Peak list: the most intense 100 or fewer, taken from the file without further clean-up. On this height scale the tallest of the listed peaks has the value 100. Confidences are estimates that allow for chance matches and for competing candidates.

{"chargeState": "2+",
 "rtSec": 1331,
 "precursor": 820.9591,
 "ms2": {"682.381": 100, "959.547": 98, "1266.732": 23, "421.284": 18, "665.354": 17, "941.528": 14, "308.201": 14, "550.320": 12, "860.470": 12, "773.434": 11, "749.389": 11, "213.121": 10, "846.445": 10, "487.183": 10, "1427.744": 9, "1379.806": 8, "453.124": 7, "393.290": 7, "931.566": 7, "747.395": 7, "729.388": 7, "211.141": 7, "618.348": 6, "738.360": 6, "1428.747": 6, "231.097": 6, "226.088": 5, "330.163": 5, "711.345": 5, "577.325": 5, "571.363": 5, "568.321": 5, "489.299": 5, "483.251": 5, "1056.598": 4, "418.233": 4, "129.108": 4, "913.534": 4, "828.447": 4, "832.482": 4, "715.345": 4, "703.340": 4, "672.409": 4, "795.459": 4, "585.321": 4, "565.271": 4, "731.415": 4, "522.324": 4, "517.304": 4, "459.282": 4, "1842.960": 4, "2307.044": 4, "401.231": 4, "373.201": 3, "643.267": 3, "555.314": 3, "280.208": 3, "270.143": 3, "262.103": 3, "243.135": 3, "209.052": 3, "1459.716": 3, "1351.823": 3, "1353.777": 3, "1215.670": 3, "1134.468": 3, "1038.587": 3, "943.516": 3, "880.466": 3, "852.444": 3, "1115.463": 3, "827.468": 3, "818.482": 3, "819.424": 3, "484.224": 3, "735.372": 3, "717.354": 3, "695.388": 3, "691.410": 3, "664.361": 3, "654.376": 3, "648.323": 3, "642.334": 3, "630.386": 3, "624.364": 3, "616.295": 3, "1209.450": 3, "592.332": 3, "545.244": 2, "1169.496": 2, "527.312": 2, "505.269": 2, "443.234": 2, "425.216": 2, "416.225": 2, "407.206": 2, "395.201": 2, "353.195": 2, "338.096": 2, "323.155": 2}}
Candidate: VSTTKTEVIPPLIEN
Confidence in the match: 0.99
Modifications: none
Error: +0.2 ppm
Explained intensity: 60%
Backbone bonds with an ion: 10 of 14
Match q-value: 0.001
Protein match: Apolipoprotein B-100 (APOB, P04114)
Position in protein: 945-959
Matched peaks: internal-IP = 211.141, internal-TE = 231.097, internal-IE = 243.135, y2 = 262.103, b3-H2O = 270.143, internal-IPP = 308.201, internal-TEV = 330.163, internal-STTK = 418.233, internal-IPPL = 421.284, a5 = 489.299, b5 = 517.304, internal-PPLIE = 550.320, b11-H2O^2 = 568.321, b11^2 = 577.325, y5 = 585.321, b6 = 618.348, y6-H2O = 664.361, y6-NH3 = 665.354, y6 = 682.381, b7-H2O = 729.388, b7 = 747.395, y7 = 795.459, b8-H2O = 828.447, b8 = 846.445, b9-H2O = 941.528, b9 = 959.547, b10-H2O = 1038.587, b10 = 1056.598, b12 = 1266.732, a13 = 1351.823, y12 = 1353.777, b13 = 1379.806

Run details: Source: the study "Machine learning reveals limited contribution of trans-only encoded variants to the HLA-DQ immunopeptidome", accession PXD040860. The sample comes from Homo sapiens. Recorded for this sample: run type: fraction series; strain: IHW09093; material: HLA-homozygous B lymphoblastoid cells; medium: RPMI with 15% fetal bovine serum and sodium pyruvate; extract: HLA-DQ-bound peptides (SPVL3 antibody affinity eluate); fraction: RP-HPLC fraction 21. The peptides went into the measurement without being digested by a protease. MS/MS acquired on TripleTOF 5600.